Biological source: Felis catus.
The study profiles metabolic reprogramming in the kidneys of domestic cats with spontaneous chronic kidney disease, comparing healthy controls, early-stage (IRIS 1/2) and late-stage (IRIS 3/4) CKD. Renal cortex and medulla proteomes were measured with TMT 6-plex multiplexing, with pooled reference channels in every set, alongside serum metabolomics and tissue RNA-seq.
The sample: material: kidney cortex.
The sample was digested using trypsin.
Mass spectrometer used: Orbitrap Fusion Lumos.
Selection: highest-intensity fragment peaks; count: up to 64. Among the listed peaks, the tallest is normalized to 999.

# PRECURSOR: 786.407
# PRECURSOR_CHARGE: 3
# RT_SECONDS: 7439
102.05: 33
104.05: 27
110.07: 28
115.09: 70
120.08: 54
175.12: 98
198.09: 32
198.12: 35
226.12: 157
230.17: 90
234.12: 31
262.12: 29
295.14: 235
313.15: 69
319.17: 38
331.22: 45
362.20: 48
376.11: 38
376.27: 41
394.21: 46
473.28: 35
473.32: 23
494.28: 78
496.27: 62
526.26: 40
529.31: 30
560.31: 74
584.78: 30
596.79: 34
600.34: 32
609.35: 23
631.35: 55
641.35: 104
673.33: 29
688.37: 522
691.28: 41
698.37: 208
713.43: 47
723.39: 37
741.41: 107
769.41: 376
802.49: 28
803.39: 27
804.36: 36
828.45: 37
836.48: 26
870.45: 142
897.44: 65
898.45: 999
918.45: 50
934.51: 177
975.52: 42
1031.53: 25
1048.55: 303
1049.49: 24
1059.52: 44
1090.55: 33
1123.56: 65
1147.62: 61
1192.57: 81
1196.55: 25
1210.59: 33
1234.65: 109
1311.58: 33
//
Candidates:
1. (+229.16)-TYFGAEPQSVNFVGASGQIR (0.99)
Modified residues: a TMT 6/10/11-plex tag on the N-terminus
Formula: C103[13C]4H162N27[15N]O32
Monoisotopic mass: 2356.2014 Da
Matched intensity: 79%
Cleavages seen: 15 of 19
Source protein: Serpin B10 (SERPINB10, A0ABI7X796)
Position in protein: 131-150
Observed mass: 2356.199 Da
Order not shown by the fragments: P7-Q8, F12-V13, G17-I19
Annotation: 102.05 (imm. E); 120.08 (imm. F); 175.12 (y1); 198.12 (int PQ-CO); 226.12 (int PQ); 230.17 (cleaved tag); 234.12 (int NF-CO); 262.12 (int NF); 295.14 (int PQS-H2O); 313.15 (int PQS); 331.22 (b1); 473.28 (y4); 494.28 (b2); 526.26 (int PQSVN); 560.31 (y5); 631.35 (y6); 641.35 (b3); 673.33 (int PQSVNF); 688.37 (y7); 698.37 (b4); 741.41 (a5); 769.41 (b5); 870.45 (a6); 898.45 (b6); 934.51 (y9); 1031.53 (y10-NH3); 1048.55 (y10); 1123.56 (b8); 1147.62 (y11); 1192.57 (b9-H2O); 1210.59 (b9); 1234.65 (y12)
Likely interfering peptide: (+229.16)-EHINLGC(+57.02)DVDFDIAGPSIR, 3+, precursor 786.40. Ions: 496.27 (b2); 529.31 (y5); 600.34 (y6); 609.35 (b3); 713.43 (y7); 723.39 (b4); 828.45 (y8); 836.48 (b5); 975.52 (y9); 1090.55 (y10)